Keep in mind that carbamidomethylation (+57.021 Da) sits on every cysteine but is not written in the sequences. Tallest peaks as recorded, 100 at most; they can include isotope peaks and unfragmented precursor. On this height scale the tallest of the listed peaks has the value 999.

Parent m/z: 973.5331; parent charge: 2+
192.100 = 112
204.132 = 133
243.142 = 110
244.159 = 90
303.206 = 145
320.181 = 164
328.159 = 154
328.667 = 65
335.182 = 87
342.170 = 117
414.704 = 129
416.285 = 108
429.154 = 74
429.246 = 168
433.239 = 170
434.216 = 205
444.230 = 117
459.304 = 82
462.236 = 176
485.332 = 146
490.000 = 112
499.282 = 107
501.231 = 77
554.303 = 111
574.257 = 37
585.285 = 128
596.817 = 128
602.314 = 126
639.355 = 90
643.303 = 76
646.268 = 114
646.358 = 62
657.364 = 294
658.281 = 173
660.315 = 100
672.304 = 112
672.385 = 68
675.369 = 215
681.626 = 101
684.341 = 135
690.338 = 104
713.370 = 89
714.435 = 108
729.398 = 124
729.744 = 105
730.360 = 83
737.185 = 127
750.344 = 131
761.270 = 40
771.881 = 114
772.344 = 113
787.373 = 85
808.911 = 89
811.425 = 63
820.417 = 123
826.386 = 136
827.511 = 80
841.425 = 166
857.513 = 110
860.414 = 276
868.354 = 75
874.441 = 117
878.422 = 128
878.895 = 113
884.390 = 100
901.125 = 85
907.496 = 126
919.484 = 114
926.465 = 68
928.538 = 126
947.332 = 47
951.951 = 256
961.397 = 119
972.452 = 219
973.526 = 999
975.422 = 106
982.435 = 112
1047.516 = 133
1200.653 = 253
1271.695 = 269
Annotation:
| m/z | ion |
|---|---|
| 204.132 | y2 |
| 303.206 | y3 |
| 416.285 | y4 |
| 928.538 | y10 |
| 1200.653 | y13 |
| 1271.695 | y14 |
| 675.369 | b6 |
| 657.364 | b6-H2O |
| 973.526 | precursor++ |
Match: TPVYTIASNAGVEGAVIVGK
P(correct): 70%

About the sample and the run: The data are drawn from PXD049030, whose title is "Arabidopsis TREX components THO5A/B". organism=Arabidopsis thaliana. Experimental condition: material: cultured cells; extract: IgG affinity purification of GS-tagged protein, in-gel tryptic digest. Proteolytic enzyme: trypsin. Instrument for these spectra: maXis.